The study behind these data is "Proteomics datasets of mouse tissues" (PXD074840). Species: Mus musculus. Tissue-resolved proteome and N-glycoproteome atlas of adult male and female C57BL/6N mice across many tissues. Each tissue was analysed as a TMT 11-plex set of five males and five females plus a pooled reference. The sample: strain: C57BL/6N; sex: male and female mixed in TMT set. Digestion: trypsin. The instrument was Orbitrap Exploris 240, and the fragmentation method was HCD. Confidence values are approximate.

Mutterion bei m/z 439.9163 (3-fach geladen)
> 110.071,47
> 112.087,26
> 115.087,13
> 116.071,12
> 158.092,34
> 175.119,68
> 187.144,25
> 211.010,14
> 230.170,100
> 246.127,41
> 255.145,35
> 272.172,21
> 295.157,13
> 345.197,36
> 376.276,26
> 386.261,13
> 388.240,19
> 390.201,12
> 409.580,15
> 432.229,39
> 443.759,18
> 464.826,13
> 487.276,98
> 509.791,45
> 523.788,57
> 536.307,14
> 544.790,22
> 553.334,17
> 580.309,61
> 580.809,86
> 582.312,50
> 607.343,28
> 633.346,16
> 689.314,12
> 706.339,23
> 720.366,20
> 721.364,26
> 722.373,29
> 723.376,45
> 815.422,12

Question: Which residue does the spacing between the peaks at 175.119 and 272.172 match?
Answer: A residue mass of 97.053, that of proline (P), matches the observed gap of 97.053.

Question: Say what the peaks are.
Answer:
175.119 y1+ +R
272.172 y2+ +P
443.759 y5++ +PC(+57.02)K(+229.16)
487.276 y6++ +S
345.197 b1+ +(+229.16)-D
432.229 b2+ +S
689.314 b4+ +PC(+57.02)
523.788 b5++ +K(+229.16)
158.092 y1-NH3+
255.145 y2-NH3+
112.087 imm. R-NH3
230.170 whole tag

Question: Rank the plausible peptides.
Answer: (+229.16)-DSPC(+57.02)K(+229.16)PR (very high)

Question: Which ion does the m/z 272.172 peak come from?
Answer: Ion y2+ is the peak at m/z 272.172: the last 2 residues (PR), charge 1+.

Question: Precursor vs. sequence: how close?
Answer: The calculated m/z equals 439.9165; accordingly, the error equals -0.4 ppm.

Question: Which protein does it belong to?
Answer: Dipeptidyl peptidase 1 (Ctsc, P97821), residues 327 to 333.